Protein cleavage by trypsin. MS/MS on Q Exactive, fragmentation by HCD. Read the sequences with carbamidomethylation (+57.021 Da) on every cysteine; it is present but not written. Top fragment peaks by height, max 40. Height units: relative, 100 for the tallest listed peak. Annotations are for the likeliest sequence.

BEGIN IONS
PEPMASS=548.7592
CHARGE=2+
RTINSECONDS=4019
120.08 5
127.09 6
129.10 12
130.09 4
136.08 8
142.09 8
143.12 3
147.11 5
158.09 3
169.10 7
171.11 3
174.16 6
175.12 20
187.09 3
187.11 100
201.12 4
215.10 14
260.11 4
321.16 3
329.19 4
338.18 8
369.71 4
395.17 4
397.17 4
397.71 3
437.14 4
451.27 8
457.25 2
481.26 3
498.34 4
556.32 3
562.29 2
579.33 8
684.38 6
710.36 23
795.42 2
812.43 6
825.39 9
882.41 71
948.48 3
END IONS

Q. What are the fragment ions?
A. 175.12 y1+ +R, 338.18 y2+ +Y, 451.27 y3+ +L, 579.33 y4+ +Q, 710.36 y5+ +M, 825.39 y6+ +D, 882.41 y7+ +G, 215.10 b2+ +DV, 158.09 y1-NH3+, 321.16 y2-NH3+, 562.29 y4-NH3+, 187.11 a2+, 260.11 MQ internal, 136.08 immonium Y

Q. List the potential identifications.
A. DVGDMQLYR (0.99)

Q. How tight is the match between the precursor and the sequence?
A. +1.8 ppm, based on a calculated m/z of 548.7582.